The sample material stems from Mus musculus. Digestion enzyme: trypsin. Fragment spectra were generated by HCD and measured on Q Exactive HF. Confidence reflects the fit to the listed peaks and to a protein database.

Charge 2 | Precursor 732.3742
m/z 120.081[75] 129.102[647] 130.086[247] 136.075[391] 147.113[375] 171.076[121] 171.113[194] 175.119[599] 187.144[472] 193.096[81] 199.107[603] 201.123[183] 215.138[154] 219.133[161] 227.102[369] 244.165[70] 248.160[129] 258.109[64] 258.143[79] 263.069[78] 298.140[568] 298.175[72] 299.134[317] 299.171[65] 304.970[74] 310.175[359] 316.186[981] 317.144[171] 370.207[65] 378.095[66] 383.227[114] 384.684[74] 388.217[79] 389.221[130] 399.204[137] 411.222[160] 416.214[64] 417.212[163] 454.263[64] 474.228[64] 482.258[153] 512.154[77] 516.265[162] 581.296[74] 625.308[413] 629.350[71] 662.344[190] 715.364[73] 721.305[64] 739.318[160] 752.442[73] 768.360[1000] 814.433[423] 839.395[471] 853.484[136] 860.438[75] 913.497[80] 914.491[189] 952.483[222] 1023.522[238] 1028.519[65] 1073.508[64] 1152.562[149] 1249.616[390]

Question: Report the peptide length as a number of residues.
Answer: 13 amino acid residues.

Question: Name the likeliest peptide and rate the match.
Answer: TLPEALAPHETER (99%)

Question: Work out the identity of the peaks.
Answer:
768.360 → y6
175.119 → y1
298.140 → int(PEA)
187.144 → a2
839.395 → y7
625.308 → y11++
1249.616 → y11
1023.522 → y9
952.483 → y8
411.222 → int(LPEA)
215.138 → b2
482.258 → int(PEALA)
1152.562 → y10
384.684 → y6++

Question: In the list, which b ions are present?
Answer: b2.